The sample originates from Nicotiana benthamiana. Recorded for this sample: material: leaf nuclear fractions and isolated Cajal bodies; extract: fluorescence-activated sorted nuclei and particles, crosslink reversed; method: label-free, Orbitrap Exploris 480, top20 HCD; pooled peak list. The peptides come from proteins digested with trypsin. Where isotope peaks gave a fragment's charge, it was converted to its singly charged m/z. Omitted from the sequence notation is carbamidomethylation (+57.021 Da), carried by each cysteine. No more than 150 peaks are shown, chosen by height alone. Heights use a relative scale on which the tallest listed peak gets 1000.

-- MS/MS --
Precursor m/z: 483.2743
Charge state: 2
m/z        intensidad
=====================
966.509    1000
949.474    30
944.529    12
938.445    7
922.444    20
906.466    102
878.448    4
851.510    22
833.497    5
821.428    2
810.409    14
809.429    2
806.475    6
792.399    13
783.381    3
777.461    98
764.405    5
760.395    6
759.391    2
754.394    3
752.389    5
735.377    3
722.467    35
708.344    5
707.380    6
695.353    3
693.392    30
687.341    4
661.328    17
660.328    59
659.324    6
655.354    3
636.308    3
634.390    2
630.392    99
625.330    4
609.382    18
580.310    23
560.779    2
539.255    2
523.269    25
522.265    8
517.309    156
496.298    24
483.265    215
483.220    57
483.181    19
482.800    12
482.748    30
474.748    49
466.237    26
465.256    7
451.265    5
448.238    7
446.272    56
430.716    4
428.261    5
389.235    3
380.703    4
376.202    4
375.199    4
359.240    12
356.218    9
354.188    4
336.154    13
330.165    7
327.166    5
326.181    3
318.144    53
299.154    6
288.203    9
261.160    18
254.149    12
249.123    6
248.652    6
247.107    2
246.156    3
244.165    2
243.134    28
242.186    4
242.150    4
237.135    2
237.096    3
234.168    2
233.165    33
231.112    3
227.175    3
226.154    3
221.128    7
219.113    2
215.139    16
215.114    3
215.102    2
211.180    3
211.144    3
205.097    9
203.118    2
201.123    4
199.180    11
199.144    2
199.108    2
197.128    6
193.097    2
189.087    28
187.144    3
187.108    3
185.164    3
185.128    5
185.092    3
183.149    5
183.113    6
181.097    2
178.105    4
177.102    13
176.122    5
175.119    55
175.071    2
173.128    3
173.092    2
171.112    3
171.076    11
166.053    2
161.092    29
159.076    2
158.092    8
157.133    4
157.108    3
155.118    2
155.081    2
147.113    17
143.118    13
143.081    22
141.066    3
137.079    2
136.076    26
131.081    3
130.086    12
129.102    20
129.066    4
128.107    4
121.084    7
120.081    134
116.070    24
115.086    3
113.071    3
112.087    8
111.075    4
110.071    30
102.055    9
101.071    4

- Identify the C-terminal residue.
  R (arginine).

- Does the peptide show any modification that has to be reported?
  Modifications to report: none.

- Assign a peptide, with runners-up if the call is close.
  STFLASAIR
Probability: 99%

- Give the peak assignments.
  175.119  y1
288.203  y2
359.240  y3
446.272  y4
517.309  y5
630.392  y6
777.461  y7
389.235  y7++
189.087  b2
336.154  b3
157.108  y1-H2O
158.092  y1-NH3
428.261  y4-H2O
171.076  b2-H2O
318.144  b3-H2O
660.328  b7-H2O
161.092  a2
112.087  R-NH3 immonium
120.081  F immonium
121.084  F immonium iso1
176.122  y1 iso1
661.328  b7-H2O iso1

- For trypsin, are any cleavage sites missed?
  No missed sites.

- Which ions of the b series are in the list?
  b2 and b3.